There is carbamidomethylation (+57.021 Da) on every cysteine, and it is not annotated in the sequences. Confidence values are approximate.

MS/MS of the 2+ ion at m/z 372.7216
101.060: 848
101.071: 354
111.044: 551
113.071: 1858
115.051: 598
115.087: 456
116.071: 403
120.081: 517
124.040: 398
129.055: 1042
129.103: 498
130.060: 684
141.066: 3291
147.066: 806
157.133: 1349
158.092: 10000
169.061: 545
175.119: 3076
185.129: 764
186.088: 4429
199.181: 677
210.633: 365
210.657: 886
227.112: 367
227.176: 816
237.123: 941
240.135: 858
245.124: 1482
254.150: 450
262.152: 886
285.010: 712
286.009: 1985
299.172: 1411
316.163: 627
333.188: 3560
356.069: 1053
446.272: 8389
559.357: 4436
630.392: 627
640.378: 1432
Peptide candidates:
#1 NAILASR (0.99)
Modified residues: none
Precursor error: -0.5 ppm
Matched intensity: 67%
Backbone bonds with an ion: 6 of 6
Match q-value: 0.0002
Organism: Cupriavidus necator
Neutral mass: 743.429 Da
Order taken from the database: none
Annotation:
158.092 a2
446.272 y4
559.357 y5
186.088 b2
333.188 y3
175.119 y1
245.124 y2-NH3
299.172 b3
157.133 internal AI-CO
262.152 y2
227.176 internal IL
185.129 internal AI
199.181 internal IL-CO
316.163 y3-NH3
630.392 y6
169.061 b2-NH3

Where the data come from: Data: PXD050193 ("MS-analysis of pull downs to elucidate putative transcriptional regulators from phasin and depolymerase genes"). Taxonomy: Cupriavidus necator H16. Sample conditions: strain: Re2058/pCB113 (derived from H16); material: promoter pull-down eluate from crude protein extract; medium: mineral salts medium with canola oil and urea; treatment: promoter DNA pull-down. Proteolysis: trypsin. Instrument of acquisition: Q Exactive HF. Processing: isotope clusters collapsed and converted to charge 1; other peaks left as measured.